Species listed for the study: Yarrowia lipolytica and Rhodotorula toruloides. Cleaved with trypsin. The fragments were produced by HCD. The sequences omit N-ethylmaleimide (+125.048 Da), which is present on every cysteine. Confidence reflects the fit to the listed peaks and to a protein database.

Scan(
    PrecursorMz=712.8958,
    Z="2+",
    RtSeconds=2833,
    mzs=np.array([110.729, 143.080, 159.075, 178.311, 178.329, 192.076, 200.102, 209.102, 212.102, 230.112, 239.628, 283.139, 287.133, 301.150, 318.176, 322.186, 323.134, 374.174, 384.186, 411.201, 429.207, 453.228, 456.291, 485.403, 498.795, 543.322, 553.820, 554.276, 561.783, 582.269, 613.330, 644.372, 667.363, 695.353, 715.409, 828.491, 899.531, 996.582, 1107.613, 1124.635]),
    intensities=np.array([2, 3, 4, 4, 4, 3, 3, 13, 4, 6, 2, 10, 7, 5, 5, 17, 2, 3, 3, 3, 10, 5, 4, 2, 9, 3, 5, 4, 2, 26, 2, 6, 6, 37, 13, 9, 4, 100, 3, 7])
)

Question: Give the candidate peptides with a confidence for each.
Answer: AASAQPALATSPLAR
Assignment confidence: almost certain, 99%

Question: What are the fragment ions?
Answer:
  143.08 b2
  159.08 internal AS
  200.10 internal AQ
  212.10 b3-H2O
  230.11 b3
  283.14 b4-H2O
  287.13 internal SAQ
  301.15 b4
  384.19 internal SAQP
  411.20 b5-H2O
  429.21 b5
  456.29 y4
  498.80 y10²⁺
  543.32 y5
  553.82 y11-H2O²⁺
  644.37 y6
  715.41 y7
  828.49 y8
  899.53 y9
  996.58 y10
  1107.61 y11-NH3
  1124.64 y11

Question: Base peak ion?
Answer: The signal at m/z 996.582 corresponds to y10, namely the last 10 residues (PALATSPLAR), charge 1+.

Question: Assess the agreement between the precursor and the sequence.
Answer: The expected m/z is 712.8964, making the error -0.9 ppm.

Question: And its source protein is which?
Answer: FGENESH: predicted gene_7.530 protein (FGENESH: predicted gene_7.530, A0A0K3CF11, Rhodotorula toruloides), residues 457 to 471 (other genes whose proteins hold it: 1).